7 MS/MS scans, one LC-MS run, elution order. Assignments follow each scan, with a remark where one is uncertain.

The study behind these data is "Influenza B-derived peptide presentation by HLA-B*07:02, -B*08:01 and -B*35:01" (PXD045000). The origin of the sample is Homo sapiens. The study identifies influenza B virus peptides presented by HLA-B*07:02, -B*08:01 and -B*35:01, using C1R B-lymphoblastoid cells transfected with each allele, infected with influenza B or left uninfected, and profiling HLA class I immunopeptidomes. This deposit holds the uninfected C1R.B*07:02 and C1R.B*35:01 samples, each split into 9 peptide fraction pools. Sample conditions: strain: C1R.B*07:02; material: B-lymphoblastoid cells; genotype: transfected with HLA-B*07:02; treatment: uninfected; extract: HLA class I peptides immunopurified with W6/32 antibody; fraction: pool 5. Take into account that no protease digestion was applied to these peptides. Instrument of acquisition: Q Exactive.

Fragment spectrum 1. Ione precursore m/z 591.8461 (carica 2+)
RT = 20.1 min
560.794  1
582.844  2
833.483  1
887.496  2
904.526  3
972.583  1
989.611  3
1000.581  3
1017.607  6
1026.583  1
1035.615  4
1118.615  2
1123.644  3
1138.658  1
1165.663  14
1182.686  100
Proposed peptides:
1. RPRKTGHALF (high, 90%)
Mods: none; Bond coverage: 4 of 9; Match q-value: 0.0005; Neutral mass: 1181.678 Da
Peaks accounted for:
  1026.583 y9
  833.483 b7
  904.526 b8
  1017.607 b9
  887.496 b8-NH3
  1000.581 b9-NH3
  989.611 a9
  582.844 precursor-H2O^2+
  1182.686 precursor

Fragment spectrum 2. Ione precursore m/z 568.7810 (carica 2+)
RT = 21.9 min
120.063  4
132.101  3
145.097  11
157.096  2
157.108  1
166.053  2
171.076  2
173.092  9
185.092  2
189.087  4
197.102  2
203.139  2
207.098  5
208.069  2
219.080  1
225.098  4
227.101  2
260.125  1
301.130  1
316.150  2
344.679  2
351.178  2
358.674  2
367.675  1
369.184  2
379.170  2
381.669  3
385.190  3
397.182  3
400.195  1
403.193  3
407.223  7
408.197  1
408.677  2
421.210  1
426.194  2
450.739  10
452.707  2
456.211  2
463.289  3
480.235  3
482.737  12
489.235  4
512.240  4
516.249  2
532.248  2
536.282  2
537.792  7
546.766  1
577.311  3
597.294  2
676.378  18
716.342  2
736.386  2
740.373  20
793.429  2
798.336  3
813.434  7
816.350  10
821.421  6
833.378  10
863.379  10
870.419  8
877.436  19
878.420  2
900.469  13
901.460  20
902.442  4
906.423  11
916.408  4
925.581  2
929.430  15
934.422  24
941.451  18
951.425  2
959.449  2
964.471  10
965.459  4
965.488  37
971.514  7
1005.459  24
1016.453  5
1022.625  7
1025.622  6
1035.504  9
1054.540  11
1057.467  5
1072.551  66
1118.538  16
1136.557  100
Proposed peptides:
1. TASHYRM(+15.99)AAL (very high, 99%)
Mods: oxidation on M7; Bond coverage: 9 of 9; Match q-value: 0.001; Neutral mass: 1135.547 Da
Peaks accounted for:
  132.101 y1
  203.139 y2
  421.210 y4
  577.311 y5
  740.373 y6
  877.436 y7
  964.471 y8
  482.737 y8^2+
  1035.504 y9
  173.092 b2
  260.125 b3
  397.182 b4
  716.342 b6
  358.674 b6^2+
  863.379 b7
  934.422 b8
  1005.459 b9
  676.378 y6-CH4SO
  813.434 y7-CH4SO
  900.469 y8-CH4SO
  450.739 y8-CH4SO^2+
  379.170 b4-H2O
  870.419 b8-CH4SO
  916.408 b8-H2O
  941.451 b9-CH4SO
  145.097 a2
  906.423 a8
  1136.557 precursor

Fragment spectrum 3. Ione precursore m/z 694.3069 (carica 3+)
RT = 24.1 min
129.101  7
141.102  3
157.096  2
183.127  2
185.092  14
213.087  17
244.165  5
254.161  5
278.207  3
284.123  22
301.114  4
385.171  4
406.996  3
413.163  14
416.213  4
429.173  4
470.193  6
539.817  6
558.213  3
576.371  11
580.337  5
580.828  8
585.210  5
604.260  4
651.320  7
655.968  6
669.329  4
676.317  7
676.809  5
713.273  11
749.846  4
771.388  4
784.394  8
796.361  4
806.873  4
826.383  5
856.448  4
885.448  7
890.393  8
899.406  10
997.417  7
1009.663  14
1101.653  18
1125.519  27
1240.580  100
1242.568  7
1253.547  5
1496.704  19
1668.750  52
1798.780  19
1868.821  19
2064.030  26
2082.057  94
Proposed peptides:
1. DPAEGDGAQPEETPRDGDKP (very high, 99%)
Mods: none; Bond coverage: 12 of 19; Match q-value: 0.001; Neutral mass: 2079.899 Da
Peaks accounted for:
  244.165 y2
  416.213 y4
  784.394 y7
  885.448 y8
  1240.580 y11
  1496.704 y14
  1668.750 y16
  899.406 y17^2+
  1868.821 y18
  655.968 y19^3+
  213.087 b2
  284.123 b3
  413.163 b4
  470.193 b5
  585.210 b6
  713.273 b8
  669.329 y6-H2O
  1125.519 y10-H2O
  676.317 y12-NH3^2+
  890.393 y17-H2O^2+
  185.092 a2
  385.171 a4
  254.161 internal-PR
  301.114 internal-GDGA

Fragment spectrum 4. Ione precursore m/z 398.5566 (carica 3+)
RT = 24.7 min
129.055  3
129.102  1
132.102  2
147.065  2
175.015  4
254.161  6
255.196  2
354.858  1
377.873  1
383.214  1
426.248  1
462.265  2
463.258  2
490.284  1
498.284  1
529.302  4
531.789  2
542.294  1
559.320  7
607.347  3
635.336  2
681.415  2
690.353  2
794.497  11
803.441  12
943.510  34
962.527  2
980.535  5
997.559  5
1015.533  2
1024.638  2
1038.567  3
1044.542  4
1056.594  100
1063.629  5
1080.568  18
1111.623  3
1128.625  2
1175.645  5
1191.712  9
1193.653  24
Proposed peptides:
1. HPRPFPSSRL (very high, 99%)
Mods: none; Bond coverage: 5 of 9; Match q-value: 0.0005; Neutral mass: 1192.648 Da
Peaks accounted for:
  132.102 y1
  462.265 y4
  559.320 y5
  803.441 y7
  1056.594 y9
  635.336 b5
  531.789 b9^2+
  542.294 y5-NH3
  1044.542 b9-H2O
  607.347 a5
  1193.653 precursor
  254.161 internal-PR
  498.284 internal-PRPF

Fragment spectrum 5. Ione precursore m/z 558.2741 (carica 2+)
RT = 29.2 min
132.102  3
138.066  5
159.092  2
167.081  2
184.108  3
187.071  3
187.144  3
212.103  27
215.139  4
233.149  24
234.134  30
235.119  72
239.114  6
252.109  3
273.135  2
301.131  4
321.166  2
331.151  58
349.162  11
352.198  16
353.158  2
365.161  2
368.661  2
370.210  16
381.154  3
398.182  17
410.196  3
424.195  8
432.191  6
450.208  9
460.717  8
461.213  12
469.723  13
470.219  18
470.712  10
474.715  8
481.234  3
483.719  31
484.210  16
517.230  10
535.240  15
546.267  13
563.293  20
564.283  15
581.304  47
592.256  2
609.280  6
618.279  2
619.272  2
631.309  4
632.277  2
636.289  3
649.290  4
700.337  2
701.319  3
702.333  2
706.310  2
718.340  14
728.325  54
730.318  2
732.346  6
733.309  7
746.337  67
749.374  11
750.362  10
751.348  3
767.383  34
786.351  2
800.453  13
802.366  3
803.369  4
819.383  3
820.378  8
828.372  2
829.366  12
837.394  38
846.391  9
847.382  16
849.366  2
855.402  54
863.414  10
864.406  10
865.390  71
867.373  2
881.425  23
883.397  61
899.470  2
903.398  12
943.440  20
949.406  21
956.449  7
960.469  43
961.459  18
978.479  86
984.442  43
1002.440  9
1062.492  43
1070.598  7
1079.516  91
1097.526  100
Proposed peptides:
1. HPNWPNHTL (very high, 99%)
Mods: none; Bond coverage: 7 of 8; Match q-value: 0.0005; Neutral mass: 1114.534 Da
Peaks accounted for:
  132.102 y1
  233.149 y2
  370.210 y3
  581.304 y5
  767.383 y6
  881.425 y7
  978.479 y8
  235.119 b2
  349.162 b3
  535.240 b4
  746.337 b6
  883.397 b7
  984.442 b8
  215.139 y2-H2O
  352.198 y3-H2O
  563.293 y5-H2O
  564.283 y5-NH3
  749.374 y6-H2O
  750.362 y6-NH3
  863.414 y7-H2O
  864.406 y7-NH3
  960.469 y8-H2O
  961.459 y8-NH3
  481.234 y8-NH3^2+
  331.151 b3-H2O
  517.230 b4-H2O
  728.325 b6-H2O
  365.161 b6-NH3^2+
  865.390 b7-H2O
  483.719 b8-H2O^2+
  484.210 b8-NH3^2+
  321.166 a3
  718.340 a6
  855.402 a7
  956.449 a8
  184.108 internal-PN-CO
  212.103 internal-PN
  239.114 internal-HT
  252.109 internal-NH
  273.135 internal-NW-CO
  301.131 internal-NW
  353.158 internal-NHT
  398.182 internal-PNW
  450.208 internal-PNHT
  609.280 internal-PNWPN
  159.092 imm W

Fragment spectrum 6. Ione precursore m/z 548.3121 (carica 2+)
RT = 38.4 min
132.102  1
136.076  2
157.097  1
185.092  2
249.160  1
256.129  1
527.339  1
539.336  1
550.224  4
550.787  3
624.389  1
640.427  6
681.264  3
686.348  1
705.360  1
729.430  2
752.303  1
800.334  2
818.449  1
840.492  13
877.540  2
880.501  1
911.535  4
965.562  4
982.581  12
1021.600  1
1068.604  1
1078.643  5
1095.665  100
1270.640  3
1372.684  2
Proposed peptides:
1. SPAPARLPSSL (moderate, 80%)
2. PSAAELARPLA (very low, 5%)
Neutral mass: 1094.610 Da
Peaks accounted for under the best match:
  132.102 y1
  840.492 y8
  911.535 y9
  185.092 b2
  256.129 b3
  157.097 a2

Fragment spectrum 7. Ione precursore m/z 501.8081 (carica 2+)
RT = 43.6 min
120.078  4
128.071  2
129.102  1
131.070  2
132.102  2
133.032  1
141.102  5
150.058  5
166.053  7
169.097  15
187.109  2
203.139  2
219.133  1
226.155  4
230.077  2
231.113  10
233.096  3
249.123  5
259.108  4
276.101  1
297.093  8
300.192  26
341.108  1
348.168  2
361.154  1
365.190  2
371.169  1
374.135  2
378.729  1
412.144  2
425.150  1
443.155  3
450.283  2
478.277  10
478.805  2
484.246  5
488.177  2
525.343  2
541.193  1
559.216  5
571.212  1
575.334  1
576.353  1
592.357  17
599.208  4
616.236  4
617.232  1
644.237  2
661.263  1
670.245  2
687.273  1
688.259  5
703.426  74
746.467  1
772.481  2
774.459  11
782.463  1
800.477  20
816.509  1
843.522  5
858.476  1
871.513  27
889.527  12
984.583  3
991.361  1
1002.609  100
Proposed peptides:
1. (-17.03)-QPRLPKPAL (very high, 99%)
Mods: cyclisation to pyroglutamate on the N-terminus; Bond coverage: 6 of 8; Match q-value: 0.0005; Neutral mass: 1001.602 Da
Peaks accounted for:
  132.102 y1
  203.139 y2
  300.192 y3
  525.343 y5
  365.190 b3
  478.277 b4
  575.334 b5
  703.426 b6
  800.477 b7
  871.513 b8
  348.168 b3-NH3
  782.463 b7-H2O
  450.283 a4
  772.481 a7
  843.522 a8
  1002.609 precursor